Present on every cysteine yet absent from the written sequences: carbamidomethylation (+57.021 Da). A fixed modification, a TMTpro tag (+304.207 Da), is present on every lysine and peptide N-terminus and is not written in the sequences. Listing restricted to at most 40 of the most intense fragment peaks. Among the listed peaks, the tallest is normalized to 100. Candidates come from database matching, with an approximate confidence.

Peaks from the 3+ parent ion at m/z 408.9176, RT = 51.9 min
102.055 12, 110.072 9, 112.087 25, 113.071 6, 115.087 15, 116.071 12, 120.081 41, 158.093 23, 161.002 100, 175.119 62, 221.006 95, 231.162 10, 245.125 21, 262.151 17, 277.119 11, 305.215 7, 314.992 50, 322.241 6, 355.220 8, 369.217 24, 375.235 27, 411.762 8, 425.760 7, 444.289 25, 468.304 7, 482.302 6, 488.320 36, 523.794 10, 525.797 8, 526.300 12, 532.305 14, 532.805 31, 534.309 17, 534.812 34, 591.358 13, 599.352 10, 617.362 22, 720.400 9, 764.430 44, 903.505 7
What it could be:
* RFELLSR, high
Formula: C49[13C]7H94N14[15N]2O14
Theoretical neutral mass: 1223.7311 Da
Intensity explained: 47%
Cleavages seen: 6 of 6
Source protein: EH domain-binding protein 1-like protein 1 (EHBP1L1, Q8N3D4)
Organism: Homo sapiens
Observed mass: 1223.731 Da
Order not shown by the fragments: none
Labelled peaks:
175.119 y1
262.151 y2
375.235 y3
488.320 y4
617.362 y5
764.430 y6
231.162 b1^2
369.217 b3^2
425.760 b4^2
482.302 b5^2
158.093 y1-17
245.125 y2-17
599.352 y5-18
591.358 b2-17
720.400 b3-17
277.119 int. FE
102.055 imm(E)
112.087 imm(R-17)
120.081 imm(F)
305.215 cleaved tag

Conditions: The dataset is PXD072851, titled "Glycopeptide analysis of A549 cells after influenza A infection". Recorded for this sample: organism: Homo sapiens; influenza A virus; strain: A549; material: cells; fraction: F13. Digestion of the proteins employed trypsin. Fragmentation mode: HCD.